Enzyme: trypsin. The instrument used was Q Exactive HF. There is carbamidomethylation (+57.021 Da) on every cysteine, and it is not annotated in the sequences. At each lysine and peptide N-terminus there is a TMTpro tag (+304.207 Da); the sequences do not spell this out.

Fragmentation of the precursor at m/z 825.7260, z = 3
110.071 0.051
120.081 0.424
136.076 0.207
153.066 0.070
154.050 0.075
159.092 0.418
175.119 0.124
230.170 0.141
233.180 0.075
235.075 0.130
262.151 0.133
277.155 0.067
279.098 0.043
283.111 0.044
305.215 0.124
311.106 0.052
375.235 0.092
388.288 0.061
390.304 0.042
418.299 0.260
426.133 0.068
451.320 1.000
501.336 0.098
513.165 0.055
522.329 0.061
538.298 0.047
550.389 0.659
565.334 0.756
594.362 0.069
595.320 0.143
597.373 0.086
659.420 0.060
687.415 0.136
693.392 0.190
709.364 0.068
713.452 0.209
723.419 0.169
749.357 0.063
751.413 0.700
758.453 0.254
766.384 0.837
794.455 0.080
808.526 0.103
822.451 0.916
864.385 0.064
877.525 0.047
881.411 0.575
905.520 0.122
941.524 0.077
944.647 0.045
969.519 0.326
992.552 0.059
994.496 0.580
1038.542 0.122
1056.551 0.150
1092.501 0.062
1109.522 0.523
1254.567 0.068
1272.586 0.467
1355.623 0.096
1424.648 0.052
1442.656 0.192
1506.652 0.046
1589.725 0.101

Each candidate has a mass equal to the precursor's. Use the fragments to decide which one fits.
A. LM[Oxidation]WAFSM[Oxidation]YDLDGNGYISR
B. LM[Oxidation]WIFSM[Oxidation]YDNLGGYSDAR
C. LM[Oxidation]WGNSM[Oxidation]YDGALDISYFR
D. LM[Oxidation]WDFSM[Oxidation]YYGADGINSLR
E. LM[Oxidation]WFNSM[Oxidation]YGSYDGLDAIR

The answer is A. Matched b and y ions per candidate: 18 for A, 4 for B, 4 for C, 5 for D and 4 for E.

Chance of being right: 99%
Annotated peaks:
120.081 immonium F
136.076 immonium Y
159.092 immonium W
175.119 y1+
235.075 internal SM[Oxidation]
262.151 y2+
277.155 internal YI
279.098 internal YD
283.111 internal M[Oxidation]Y-CO
305.215 cleaved tag
311.106 internal M[Oxidation]Y
375.235 y3+
390.304 a1+
418.299 b1+
426.133 internal M[Oxidation]YD
501.336 b2-CH4SO+
513.165 internal SM[Oxidation]YD
538.298 y4+
565.334 b2+
595.320 y5+
687.415 b3-CH4SO+
709.364 y6+
723.419 a3+
749.357 y7-NH3+
751.413 b3+
758.453 b4-CH4SO+
766.384 y7+
794.455 a4+
822.451 b4+
864.385 y8-NH3+
881.411 y8+
905.520 b5-CH4SO+
941.524 a5+
969.519 b5+
992.552 b6-CH4SO+
994.496 y9+
1038.542 b6-H2O+
1056.551 b6+
1092.501 y10-NH3+
1109.522 y10+
1254.567 y11-H2O+
1272.586 y11+
1355.623 y12-CH4SO+
1442.656 y13-CH4SO+
1506.652 y13+
1589.725 y14-CH4SO+